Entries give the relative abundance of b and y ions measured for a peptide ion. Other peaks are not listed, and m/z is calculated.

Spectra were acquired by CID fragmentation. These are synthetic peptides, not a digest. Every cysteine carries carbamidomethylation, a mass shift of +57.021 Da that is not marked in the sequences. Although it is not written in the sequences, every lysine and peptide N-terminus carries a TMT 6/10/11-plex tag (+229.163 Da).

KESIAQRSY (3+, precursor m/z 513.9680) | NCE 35
182.081	8 = y1
269.113	8 = y2
294.218	12 = b1^2
358.739	46 = b2^2
402.255	33 = b3^2
425.214	100 = y3
458.797	25 = b4^2
494.316	58 = b5^2
553.273	4 = y4
558.345	54 = b6^2
624.310	21 = y5
737.394	8 = y6
824.426	25 = y7
953.469	4 = y8

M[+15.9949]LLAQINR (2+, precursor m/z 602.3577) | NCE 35
175.119	20 = y1
289.162	35 = y2
301.174	3 = y5^2
377.206	55 = b1
402.246	18 = y3
490.290	63 = b2
530.305	25 = y4
674.411	43 = b4
714.426	55 = y6
802.469	85 = b5
827.510	100 = y7
915.553	98 = b6
1029.596	60 = b7

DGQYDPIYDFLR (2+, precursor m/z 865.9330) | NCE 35
345.197	4 = b1
402.219	1 = b2
435.271	15 = y3
530.277	5 = b3
550.298	1 = y4
665.327	2 = y10^2
693.341	4 = b4
693.838	1 = y11^2
713.362	1 = y5
808.367	100 = b5
826.446	1 = y6
905.420	2 = b6
923.499	93 = y7
1018.504	4 = b7
1038.526	3 = y8
1181.568	2 = b8
1201.589	2 = y9
1296.595	15 = b9
1386.669	5 = y11
1443.663	1 = b10
1556.747	2 = b11

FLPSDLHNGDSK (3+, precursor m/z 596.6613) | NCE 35
376.276	8 = y1
377.239	4 = b1
443.733	24 = y6^2
463.308	36 = y2
490.323	14 = b2
500.275	68 = y7^2
520.292	43 = b7^2
577.314	50 = b8^2
578.335	17 = y3
605.825	6 = b9^2
635.356	42 = y4
649.831	6 = y10^2
663.338	27 = b10^2
674.407	2 = b4
706.854	7 = b11^2
749.399	65 = y5
789.434	100 = b5
886.458	2 = y6
902.518	46 = b6
1039.577	1 = b7

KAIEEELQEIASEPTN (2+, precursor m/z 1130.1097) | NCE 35
331.161	4 = y3
587.428	4 = b1
618.273	2 = y6
658.465	2 = b2
700.414	14 = b8^2
731.357	1 = y7
764.935	82 = b9^2
771.549	5 = b3
821.477	70 = b10^2
856.995	100 = b11^2
900.592	31 = b4
965.033	55 = b13^2
988.458	1 = y9
1013.559	5 = b14^2
1029.635	6 = b5
1064.083	11 = b15^2
1101.542	2 = y10
1158.677	7 = b6
1271.761	11 = b7
1399.820	12 = b8
1528.862	12 = b9
1641.946	22 = b10
1712.984	10 = b11
1800.016	4 = b12
1929.058	18 = b13

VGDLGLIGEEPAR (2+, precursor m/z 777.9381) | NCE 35
329.239	9 = b1
329.661	2 = y6^2
343.209	33 = y3
386.260	6 = b2
472.251	24 = y4
501.287	100 = b3
585.312	1 = y11^2
601.294	2 = y5
614.371	9 = b4
658.315	11 = y6
671.393	11 = b5
771.400	2 = y7
784.477	10 = b6
884.484	1 = y8
897.561	12 = b7
941.505	10 = y9
954.582	7 = b8
1054.589	48 = y10
1083.625	16 = b9
1212.667	15 = b10
1226.638	7 = y12
1380.757	4 = b12

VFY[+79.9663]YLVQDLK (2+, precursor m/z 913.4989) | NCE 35
329.239	19 = b1
376.276	27 = y1
476.307	13 = b2
489.360	100 = y2
554.334	2 = y7^2
604.387	24 = y3
719.337	17 = b3
732.445	42 = y4
749.383	1 = y9^2
831.514	33 = y5
882.400	25 = b4
944.598	18 = y6
995.484	39 = b5
1094.552	51 = b6
1107.661	20 = y7
1222.611	22 = b7
1337.638	84 = b8
1350.691	10 = y8
1450.722	16 = b9
1497.759	32 = y9

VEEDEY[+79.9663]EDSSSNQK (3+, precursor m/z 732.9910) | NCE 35
252.671	3 = y2^2
309.692	4 = y3^2
329.239	5 = b1
353.208	7 = y4^2
376.276	81 = y1
396.724	13 = y5^2
440.240	7 = y6^2
458.281	11 = b2
497.754	11 = y7^2
504.334	54 = y2
562.275	15 = y8^2
587.324	24 = b3
618.377	46 = y3
683.790	85 = y9^2
702.351	85 = b4
705.409	100 = y4
748.311	8 = y10^2
792.441	14 = y5
805.825	4 = y11^2
831.393	29 = b5
870.346	6 = y12^2
879.473	8 = y6
934.867	9 = y13^2
994.500	7 = y7
1074.423	41 = b6
1123.543	3 = y8
1203.466	21 = b7
1318.493	19 = b8
1405.525	11 = b9
1492.557	6 = b10

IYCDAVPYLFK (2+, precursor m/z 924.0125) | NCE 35
343.254	8 = b1
376.276	9 = y1
506.318	7 = b2
523.344	14 = y2
636.428	8 = y3
666.348	4 = b3
781.375	52 = b4
799.492	3 = y4
852.412	36 = b5
896.544	100 = y5
951.481	69 = b6
995.613	8 = y6
1048.533	1 = b7
1066.650	33 = y7
1181.677	6 = y8
1211.597	6 = b8
1324.681	7 = b9
1341.707	8 = y9
1471.749	6 = b10
1504.771	17 = y10

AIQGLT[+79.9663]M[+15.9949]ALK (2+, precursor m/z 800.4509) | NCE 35
301.207	21 = b1
376.276	40 = y1
414.291	38 = b2
489.360	24 = y2
501.269	1 = y6^2
542.350	54 = b3
560.397	21 = y3
593.809	1 = y8^2
599.371	16 = b4
650.351	5 = y9^2
707.432	100 = y4
712.456	33 = b5
888.446	7 = y5
893.469	3 = b6
1001.530	2 = y6
1040.505	4 = b7
1058.552	16 = y7
1111.542	9 = b8
1224.626	26 = b9
1299.694	6 = y9

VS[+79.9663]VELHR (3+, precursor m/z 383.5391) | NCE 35
156.593	14 = y2^2
175.119	25 = y1
213.135	84 = y3^2
277.656	21 = y4^2
312.178	65 = y2
327.190	100 = y5^2
329.239	1 = b1
425.262	91 = y3
487.749	31 = b6^2
496.237	21 = b2
554.305	10 = y4
595.305	14 = b3
724.348	23 = b4
837.432	2 = b5